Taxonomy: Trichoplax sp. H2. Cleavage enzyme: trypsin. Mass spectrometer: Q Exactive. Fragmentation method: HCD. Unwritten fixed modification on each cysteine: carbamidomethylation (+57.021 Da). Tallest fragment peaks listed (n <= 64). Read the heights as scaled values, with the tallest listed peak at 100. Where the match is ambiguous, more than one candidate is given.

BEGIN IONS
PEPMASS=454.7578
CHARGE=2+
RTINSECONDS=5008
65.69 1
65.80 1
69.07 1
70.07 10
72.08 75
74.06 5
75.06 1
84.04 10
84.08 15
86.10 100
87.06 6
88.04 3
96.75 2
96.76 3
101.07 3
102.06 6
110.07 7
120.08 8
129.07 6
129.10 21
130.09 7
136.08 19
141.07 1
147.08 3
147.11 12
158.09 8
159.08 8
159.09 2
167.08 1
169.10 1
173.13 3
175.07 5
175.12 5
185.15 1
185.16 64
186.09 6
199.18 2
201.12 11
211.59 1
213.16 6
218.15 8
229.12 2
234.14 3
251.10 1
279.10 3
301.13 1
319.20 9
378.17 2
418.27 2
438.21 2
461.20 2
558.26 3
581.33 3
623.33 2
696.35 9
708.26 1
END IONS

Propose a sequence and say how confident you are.
VIDYVTAK - 99%

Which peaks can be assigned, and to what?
{"imm. V": 72.08, "imm. T": 74.06, "imm. K-NH3": 84.08, "imm. L/I": 86.10, "imm. D": 88.04, "y1-H2O": 129.10, "y1-NH3": 130.09, "imm. Y": 136.08, "y1": 147.11, "a2": 185.16, "y2-NH3": 201.12, "b2": 213.16, "y2": 218.15, "ID internal": 229.12, "DY-CO internal": 251.10, "DY internal": 279.10, "y3": 319.20, "DYV internal": 378.17, "y4": 418.27, "y5": 581.33, "y6": 696.35}

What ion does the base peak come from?
Identity of m/z 86.10: imm. L/I - the immonium ion of leucine or isoleucine.

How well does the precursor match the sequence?
The mass error is -0.5 ppm, as the calculated m/z is 454.7580.

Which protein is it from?
GTP-binding protein o-rab1 (TRIADDRAFT_49844, B3RKM7, Trichoplax adhaerens), residues 130 to 137.